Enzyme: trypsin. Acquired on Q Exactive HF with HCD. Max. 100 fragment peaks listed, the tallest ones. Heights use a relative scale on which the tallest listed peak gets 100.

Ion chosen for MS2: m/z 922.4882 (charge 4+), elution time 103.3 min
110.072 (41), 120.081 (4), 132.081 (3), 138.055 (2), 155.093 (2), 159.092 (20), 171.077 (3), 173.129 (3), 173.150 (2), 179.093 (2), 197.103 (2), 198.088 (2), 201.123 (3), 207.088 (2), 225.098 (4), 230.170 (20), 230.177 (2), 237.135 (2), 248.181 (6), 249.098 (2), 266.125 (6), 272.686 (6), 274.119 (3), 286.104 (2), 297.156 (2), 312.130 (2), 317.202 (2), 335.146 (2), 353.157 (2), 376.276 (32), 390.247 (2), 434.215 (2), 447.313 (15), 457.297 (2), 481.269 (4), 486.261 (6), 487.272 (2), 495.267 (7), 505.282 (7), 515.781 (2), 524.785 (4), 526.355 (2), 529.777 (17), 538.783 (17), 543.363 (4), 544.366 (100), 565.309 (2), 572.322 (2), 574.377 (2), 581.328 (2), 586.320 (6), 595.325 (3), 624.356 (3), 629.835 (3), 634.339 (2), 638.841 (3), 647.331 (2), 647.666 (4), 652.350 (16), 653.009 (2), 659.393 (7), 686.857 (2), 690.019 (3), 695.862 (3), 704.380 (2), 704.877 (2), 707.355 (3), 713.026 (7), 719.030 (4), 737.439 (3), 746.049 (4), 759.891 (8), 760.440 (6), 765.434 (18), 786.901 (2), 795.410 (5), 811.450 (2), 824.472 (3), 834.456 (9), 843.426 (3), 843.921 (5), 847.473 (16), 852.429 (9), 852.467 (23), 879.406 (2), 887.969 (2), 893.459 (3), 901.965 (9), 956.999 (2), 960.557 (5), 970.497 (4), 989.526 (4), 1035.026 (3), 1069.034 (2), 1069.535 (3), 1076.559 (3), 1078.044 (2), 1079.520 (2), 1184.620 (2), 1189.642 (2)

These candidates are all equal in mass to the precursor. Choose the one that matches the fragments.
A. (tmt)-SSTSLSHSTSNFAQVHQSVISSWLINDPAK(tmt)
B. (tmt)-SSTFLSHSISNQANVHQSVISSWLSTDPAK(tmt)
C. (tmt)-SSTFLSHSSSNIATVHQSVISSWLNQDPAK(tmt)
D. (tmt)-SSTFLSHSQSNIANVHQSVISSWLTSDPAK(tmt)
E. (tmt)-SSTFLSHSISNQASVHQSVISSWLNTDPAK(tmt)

B, namely (tmt)-SSTFLSHSISNQANVHQSVISSWLSTDPAK(tmt).

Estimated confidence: 99%
Ions assigned: 110.072 [immonium H], 120.081 [immonium F], 159.092 [immonium W], 173.129 [int(LS-CO)], 197.103 [int(SH-CO)], 201.123 [int(LS)], 207.088 [int(SH-H2O)], 225.098 [int(SH)], 230.170 [cleaved tag], 237.135 [int(VH)], 266.125 [int(HQ)], 272.686 [y3^2+], 274.119 [int(SW)], 312.130 [int(SHS)], 317.202 [b1], 335.146 [int(HQS-H2O)], 353.157 [int(HQS)], 376.276 [y1], 447.313 [y2], 486.261 [b7-H2O^2+], 487.272 [b3-H2O], 495.267 [b7^2+], 505.282 [b3], 526.355 [y3-H2O], 529.777 [b8-H2O^2+], 538.783 [b8^2+], 544.366 [y3], 565.309 [y8-NH3^2+], 586.320 [b9-H2O^2+], 595.325 [b9^2+], 624.356 [a4], 629.835 [b10-H2O^2+], 634.339 [b4-H2O], 638.841 [b10^2+], 647.331 [b16^3+], 647.666 [b16^3+ iso1], 652.350 [b4], 659.393 [y4], 686.857 [b11-H2O^2+], 690.019 [b17^3+], 695.862 [b11^2+], 719.030 [b18^3+], 737.439 [a5], 759.891 [b12^2+], 760.440 [y5], 765.434 [b5], 786.901 [b13-NH3^2+], 795.410 [b13^2+], 824.472 [a6], 834.456 [b6-H2O], 843.426 [b14-H2O^2+], 843.921 [b14-NH3^2+], 847.473 [y6], 852.429 [b14^2+], 852.467 [b6], 893.459 [b15-NH3^2+], 901.965 [b15^2+], 960.557 [y7], 970.497 [b16^2+], 989.526 [b7], 1069.034 [b18-H2O^2+], 1069.535 [b18-NH3^2+], 1076.559 [b8], 1078.044 [b18^2+], 1189.642 [b9]